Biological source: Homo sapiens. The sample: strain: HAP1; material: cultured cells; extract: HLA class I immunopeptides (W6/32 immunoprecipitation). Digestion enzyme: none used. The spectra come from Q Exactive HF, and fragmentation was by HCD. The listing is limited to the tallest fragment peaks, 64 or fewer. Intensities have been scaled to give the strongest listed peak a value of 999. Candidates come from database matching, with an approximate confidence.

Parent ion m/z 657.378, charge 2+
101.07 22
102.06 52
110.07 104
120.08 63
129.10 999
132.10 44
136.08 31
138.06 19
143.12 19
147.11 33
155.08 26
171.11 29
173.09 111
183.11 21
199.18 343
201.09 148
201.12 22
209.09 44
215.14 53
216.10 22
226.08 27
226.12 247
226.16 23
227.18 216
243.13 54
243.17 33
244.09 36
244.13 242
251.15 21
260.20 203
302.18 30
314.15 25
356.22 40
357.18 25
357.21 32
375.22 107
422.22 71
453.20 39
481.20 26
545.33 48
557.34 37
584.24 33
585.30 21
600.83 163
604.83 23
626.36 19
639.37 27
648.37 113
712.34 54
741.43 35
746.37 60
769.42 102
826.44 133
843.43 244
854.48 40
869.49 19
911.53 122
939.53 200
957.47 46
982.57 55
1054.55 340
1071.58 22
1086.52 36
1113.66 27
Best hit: AELDRALGIDKL [99%]
Modifications: none
Cleavages seen: 7 of 11
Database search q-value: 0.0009
Source protein: Nuclear receptor coactivator 1 (NCOA1, Q15788)
Taxon: Homo sapiens
Neutral mass: 1312.741 Da
Order not fixed by the main ion series: A1-E2, L3-R5, A6-L7
Peak identities: imm. E at 102.06, y1 at 132.10, a2 at 173.09, b2 at 201.09, y2-NH3 at 243.17, y2 at 260.20, y3-H2O at 357.21, y3 at 375.22, y5 at 545.33, y10 2+ at 557.34, b5 at 585.30, precursor-H2O 2+ at 648.37, a7 at 741.43, b7 at 769.42, b8 at 826.44, a9 at 911.53, b9 at 939.53, y9-H2O at 982.57, b10 at 1054.55, y10 at 1113.66
Apparently also in the isolation window: ILENPPEEMKL (2+), giving b2 at 227.18, b3 at 356.22, y6 at 746.37, y7 at 843.43, y8 at 957.47, y9 at 1086.52